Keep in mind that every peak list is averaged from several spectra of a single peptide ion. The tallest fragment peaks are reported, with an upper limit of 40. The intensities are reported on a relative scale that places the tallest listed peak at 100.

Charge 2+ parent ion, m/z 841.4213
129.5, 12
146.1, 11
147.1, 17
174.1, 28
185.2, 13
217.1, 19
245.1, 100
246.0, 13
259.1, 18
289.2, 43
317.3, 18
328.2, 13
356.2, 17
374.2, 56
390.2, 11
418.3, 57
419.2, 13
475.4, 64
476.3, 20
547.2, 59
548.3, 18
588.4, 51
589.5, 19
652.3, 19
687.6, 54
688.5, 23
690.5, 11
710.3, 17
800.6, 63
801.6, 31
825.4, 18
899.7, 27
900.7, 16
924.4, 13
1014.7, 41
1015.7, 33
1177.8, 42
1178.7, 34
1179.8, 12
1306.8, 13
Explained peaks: 475.4 [y5], 800.6 [y8], 418.3 [y4], 687.6 [y7], 588.4 [y6], 1177.8 [y11], 1014.7 [y10], 1178.7 [y11 M+1], 1015.7 [y10 M+1], 801.6 [y8 M+1], 899.7 [y9], 688.5 [y7 M+1], 476.3 [y5 M+1], 317.3 [y3], 147.1 [y1], 900.7 [y9 M+1], 1306.8 [y12], 419.2 [y4 M+1]
Likeliest peptide: MDEEYDVIVLGTGLK
Posterior probability: 0.99
Molecular formula: C74H120N16O26S
Monoisotopic mass: 1680.8280 Da
Explained intensity: 53%
Order not fixed by the main ion series: M1-E3, G13-L14

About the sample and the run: The sample material stems from Zea mays. Fragmentation was done with HCD. Expect fragment mass errors of up to 0.5 m/z.